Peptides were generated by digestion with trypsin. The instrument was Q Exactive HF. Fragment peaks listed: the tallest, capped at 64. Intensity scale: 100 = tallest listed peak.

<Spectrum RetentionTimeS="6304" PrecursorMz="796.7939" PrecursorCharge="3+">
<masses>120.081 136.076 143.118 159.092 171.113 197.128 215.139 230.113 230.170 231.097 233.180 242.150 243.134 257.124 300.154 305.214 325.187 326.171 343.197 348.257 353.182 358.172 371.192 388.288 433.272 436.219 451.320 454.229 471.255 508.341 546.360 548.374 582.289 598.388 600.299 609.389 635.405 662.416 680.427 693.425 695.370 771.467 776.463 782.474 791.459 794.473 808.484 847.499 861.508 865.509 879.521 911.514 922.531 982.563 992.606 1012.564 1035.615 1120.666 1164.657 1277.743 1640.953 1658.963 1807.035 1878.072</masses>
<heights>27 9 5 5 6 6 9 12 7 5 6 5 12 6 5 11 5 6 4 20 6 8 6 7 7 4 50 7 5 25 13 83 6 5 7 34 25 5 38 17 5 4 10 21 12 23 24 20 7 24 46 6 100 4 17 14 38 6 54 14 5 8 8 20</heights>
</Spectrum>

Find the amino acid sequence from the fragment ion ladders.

Since the precursor at m/z 796.7939 has charge 3+, its neutral mass is 2387.360 Da.

The y series is read from the C-terminus and starts from water plus a proton (19.018):
y1 451.320: +432.302 = K(+304.21)
y2 548.374: +97.054 = P
y3 635.405: +87.031 = S
y4 782.474: +147.069 = F
y5 911.514: +129.040 = E
y6 1012.564: +101.050 = T
Remaining mass between the last y ion and MH+: 1375.80 = a stretch that the mass alone does not identify

b fragments, read from the N-terminus, starting with one proton (1.007):
b1 433.272: +432.265 = Q with the terminal +304.21
b2 546.360: +113.088 = L/I
b3 693.425: +147.065 = F
b4 794.473: +101.048 = T
b5 865.509: +71.036 = A
b6 922.531: +57.022 = G
b7 1035.615: +113.084 = L/I
b8 1164.657: +129.042 = E
b9 1277.743: +113.086 = L/I

Between the cleavages of b 1277.743 and y 1012.564, by the precursor mass: 99.07 = V

The spectrum is assigned to (+304.21)-QLFTAGLELVTEFSPK(+304.21), calculated mass 2387.360 Da. The ladders do not distinguish L from I.

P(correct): 99%
Matched peaks: {"y1": 451.320, "y2": 548.374, "y3": 635.405, "y4": 782.474, "y5": 911.514, "y6": 1012.564, "b1": 433.272, "b2": 546.360, "b3": 693.425, "b4": 794.473, "b5": 865.509, "b6": 922.531, "b7": 1035.615, "b8": 1164.657, "b9": 1277.743, "b4-18": 776.463, "b5-18": 847.499, "int GL-28": 143.118, "int GL": 171.113, "int LE-28": 215.139, "int TAG": 230.113, "int TE": 231.097, "int AGL": 242.150, "int LE": 243.134, "int GLE": 300.154, "int TAGL": 343.197, "int AGLE": 371.192, "F immonium": 120.081, "tag ion": 305.214}